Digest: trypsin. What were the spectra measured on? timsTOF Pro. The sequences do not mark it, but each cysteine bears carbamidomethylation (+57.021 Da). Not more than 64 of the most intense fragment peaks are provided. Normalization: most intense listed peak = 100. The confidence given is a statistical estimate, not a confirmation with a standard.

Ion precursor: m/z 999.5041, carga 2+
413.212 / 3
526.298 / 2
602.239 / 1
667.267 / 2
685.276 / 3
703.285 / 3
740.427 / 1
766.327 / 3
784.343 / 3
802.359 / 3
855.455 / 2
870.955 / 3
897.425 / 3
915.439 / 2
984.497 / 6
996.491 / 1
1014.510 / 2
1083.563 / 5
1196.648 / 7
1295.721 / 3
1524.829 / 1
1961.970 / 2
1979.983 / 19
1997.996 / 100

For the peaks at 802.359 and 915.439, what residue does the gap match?
The spacing of 113.080 matches leucine or isoleucine (L/I), whose residue mass is 113.084.

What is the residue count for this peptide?
Number of residues: 17.

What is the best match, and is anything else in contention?
EQTDQTVLVEDTIIHEK
Reliability: 99%

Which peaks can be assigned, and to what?
413.212,y(3)
526.298,y(4)
602.239,b(5)
685.276,b(6)-H2O
703.285,b(6)
740.427,y(6)
784.343,b(7)-H2O
802.359,b(7)
855.455,y(7)
870.955,y(15)^2+
897.425,b(8)-H2O
915.439,b(8)
984.497,y(8)
996.491,b(9)-H2O
1014.510,b(9)
1083.563,y(9)
1196.648,y(10)
1295.721,y(11)
1524.829,y(13)
1997.996,prec

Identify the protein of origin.
trypsin (LOC113080849, A0A6P6NJP3, Carassius auratus), residues 527 to 543 (other genes whose proteins hold it: 1).

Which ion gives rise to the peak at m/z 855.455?
mz=855.455; ion=y(7); description=the last 7 residues (DTIIHEK), charge 1+